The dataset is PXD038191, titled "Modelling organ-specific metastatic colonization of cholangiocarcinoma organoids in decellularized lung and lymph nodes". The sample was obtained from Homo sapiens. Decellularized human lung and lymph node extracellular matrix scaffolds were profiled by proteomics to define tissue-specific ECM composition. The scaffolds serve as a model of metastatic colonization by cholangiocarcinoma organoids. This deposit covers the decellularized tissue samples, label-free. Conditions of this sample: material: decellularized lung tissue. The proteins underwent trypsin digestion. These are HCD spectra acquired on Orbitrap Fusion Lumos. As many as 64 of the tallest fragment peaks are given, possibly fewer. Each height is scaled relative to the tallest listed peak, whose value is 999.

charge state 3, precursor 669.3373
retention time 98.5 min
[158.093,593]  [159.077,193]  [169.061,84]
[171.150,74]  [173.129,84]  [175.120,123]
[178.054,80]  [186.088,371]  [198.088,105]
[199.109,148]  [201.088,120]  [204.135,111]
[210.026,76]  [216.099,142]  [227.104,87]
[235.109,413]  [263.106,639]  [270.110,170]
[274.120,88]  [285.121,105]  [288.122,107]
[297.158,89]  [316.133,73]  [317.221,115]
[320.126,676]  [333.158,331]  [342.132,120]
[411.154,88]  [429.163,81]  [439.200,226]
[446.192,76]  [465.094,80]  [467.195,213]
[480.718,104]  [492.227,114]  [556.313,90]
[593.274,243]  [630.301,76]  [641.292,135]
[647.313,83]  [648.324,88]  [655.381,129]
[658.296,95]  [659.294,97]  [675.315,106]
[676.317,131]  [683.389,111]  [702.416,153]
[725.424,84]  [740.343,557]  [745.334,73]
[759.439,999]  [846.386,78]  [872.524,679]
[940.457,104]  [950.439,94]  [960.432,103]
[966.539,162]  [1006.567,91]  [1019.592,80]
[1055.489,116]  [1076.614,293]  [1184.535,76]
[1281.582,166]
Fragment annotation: 175.12 y1 | 492.23 y4 | 593.27 y5 | 740.34 y6 | 940.46 y8 | 1055.49 y9 | 1184.54 y10 | 1281.58 y11 | 641.29 y11^2+ | 725.42 b8 | 158.09 y1-NH3 | 171.15 a2 | 342.13 internal PED | 429.16 internal PEDS
Leading candidate: VVAQ(deam)GVGIPEDSIFTMADR
Estimated probability: 80%